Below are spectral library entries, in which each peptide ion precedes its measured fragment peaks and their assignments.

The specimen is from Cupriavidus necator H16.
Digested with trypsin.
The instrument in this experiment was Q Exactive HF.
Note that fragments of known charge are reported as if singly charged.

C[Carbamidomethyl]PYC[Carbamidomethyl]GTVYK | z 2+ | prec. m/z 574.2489
[101.071,11]
[102.055,10]
[110.072,94]
[112.087,11]
[113.071,15]
[120.081,59]
[129.102,46] "y1-H2O"
[130.086,36] "y1-NH3"
[133.043,59] "a1"
[135.533,11]
[136.076,100] "immonium Y"
[139.087,20]
[147.113,48] "y1"
[158.092,75]
[158.706,9]
[164.632,8]
[167.093,38]
[175.119,82]
[186.087,13]
[186.263,8]
[211.847,37]
[213.070,20]
[221.919,10]
[233.128,14]
[241.064,13]
[246.156,20]
[310.176,26] "y2"
[417.313,12]
[421.154,17] "b3"
[567.314,13] "y5"
[615.336,11]
[727.343,18] "y6"
[781.987,9]
[794.457,10]
[890.398,17]
[1070.469,13]
[1094.514,10]
Reliability: 0.99

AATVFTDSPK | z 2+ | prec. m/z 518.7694
[101.071,9]
[110.072,5]
[115.078,5]
[115.087,78] "a2"
[116.622,3]
[120.081,40] "immonium F"
[129.103,30] "y1-H2O"
[130.086,5] "y1-NH3"
[133.043,4]
[143.082,57] "b2"
[147.113,24] "y1"
[149.045,8]
[155.118,23]
[167.055,17]
[173.092,10] "internal-AT"
[173.129,100] "internal-TV-CO"
[175.120,5]
[183.077,4]
[183.113,19] "internal-TV-H2O"
[185.093,7] "internal-SP"
[198.124,6]
[199.071,4]
[199.108,11]
[201.124,23] "internal-TV"
[210.435,13]
[210.460,13]
[219.150,5]
[226.119,52] "b3-H2O"
[226.155,25] "y2-H2O"
[244.130,25] "b3"
[244.166,67] "y2"
[249.124,8] "internal-FT"
[254.151,4]
[281.051,4]
[283.275,3]
[297.192,36]
[299.060,27]
[313.187,4] "y3-H2O"
[325.187,10] "b4-H2O"
[331.197,28] "y3"
[344.976,6]
[415.035,5]
[446.225,12] "y4"
[451.182,6] "internal-FTDS"
[547.272,23] "y5"
[676.330,7] "y6-H2O"
[694.340,82] "y6"
[793.411,23] "y7"
[894.456,17] "y8"
Reliability: 0.99

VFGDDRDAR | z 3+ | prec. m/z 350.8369
[100.076,1]
[101.071,9]
[103.054,6]
[110.072,7]
[112.087,7] "immonium R-NH3"
[113.071,2]
[114.067,3]
[115.087,6]
[116.071,6]
[120.081,100] "immonium F"
[127.051,4]
[127.087,3]
[129.102,2]
[131.082,1]
[142.098,2]
[145.061,1] "internal-GD-CO"
[145.097,28]
[145.110,1]
[157.061,2]
[157.134,3]
[158.093,10] "y1-NH3"
[173.056,2] "internal-GD"
[173.092,4]
[175.119,29] "y1"
[177.103,3] "internal-FG-CO"
[187.108,2]
[203.066,2]
[205.098,2] "internal-FG"
[211.120,1]
[211.716,3]
[219.150,11] "a2"
[229.130,3]
[246.156,62] "y2"
[255.110,3]
[259.146,2] "y4++"
[272.135,4] "internal-DR"
[274.188,20]
[315.178,2]
[344.155,1] "y3-NH3"
[361.183,4] "y3"
[387.163,7] "internal-DDR"
[402.685,2] "y7++"
[403.231,5]
[430.207,2]
[438.237,1]
[438.743,4]
[474.263,2]
[476.214,5] "y8++"
[476.723,2]
[487.225,2]
[500.260,1] "y4-NH3"
[516.317,1]
[517.320,2]
[518.256,2]
[559.213,5]
[589.295,2]
[602.298,4]
[615.287,1] "y5-NH3"
[632.313,7] "y5"
[634.296,2]
[673.335,3]
[706.282,11]
[730.306,1] "y6-NH3"
[787.335,5] "b7-H2O"
Reliability: 0.99

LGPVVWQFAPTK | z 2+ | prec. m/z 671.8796
[101.071,8] "immonium Q"
[102.055,4]
[110.072,3]
[120.081,11] "immonium F"
[127.087,15]
[129.065,2]
[129.102,14] "y1-H2O"
[130.086,10] "y1-NH3"
[136.076,18]
[143.118,5] "a2"
[145.097,5]
[147.113,19] "y1"
[155.082,30]
[159.091,9] "immonium W"
[169.098,3]
[169.134,100]
[171.112,11] "b2"
[173.092,5]
[173.129,4]
[175.119,3]
[197.129,49]
[199.108,7]
[201.123,7]
[225.159,4]
[226.155,10]
[229.155,5]
[236.140,2]
[242.150,4]
[248.161,10] "y2"
[254.150,23] "internal-GPV"
[268.168,11] "b3"
[275.173,5]
[286.154,4]
[296.196,13] "internal-PVV"
[308.196,4]
[315.145,12]
[325.223,8]
[327.202,8] "y3-H2O"
[339.238,12] "a4"
[345.213,58] "y3"
[347.172,4] "internal-QFA"
[353.218,7] "internal-GPVV"
[367.234,7] "b4"
[414.213,4] "internal-VWQ"
[416.250,16] "y4"
[421.284,2]
[438.306,7] "a5"
[462.213,6] "internal-WQF"
[466.302,4] "b5"
[479.260,5]
[533.252,3] "internal-WQFA"
[563.319,12] "y5"
[592.343,3]
[611.334,3]
[615.312,2]
[674.345,4] "y6-NH3"
[691.381,7] "y6"
[707.372,5]
[877.455,41] "y7"
[976.525,30] "y8"
[1060.787,3]
[1075.584,6] "y9"
[1076.610,4]
[1172.644,3] "y10"
Reliability: 0.99

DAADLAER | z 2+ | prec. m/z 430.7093
[109.911,4]
[110.072,12]
[112.088,4] "immonium R-NH3"
[113.071,5]
[115.087,8]
[116.860,4]
[120.081,9]
[129.102,13]
[133.061,7]
[136.076,6]
[141.066,13]
[147.113,7]
[158.093,6] "y1-NH3"
[159.077,100] "a2"
[175.119,33] "y1"
[187.071,61] "b2"
[201.125,5]
[210.230,15]
[226.084,4]
[258.108,4] "b3"
[304.162,5] "y2"
[329.043,4]
[375.199,9] "y3"
[409.432,3]
[459.243,4]
[488.283,26] "y4"
[601.504,4]
[603.313,26] "y5"
[674.348,16] "y6"
Reliability: 0.99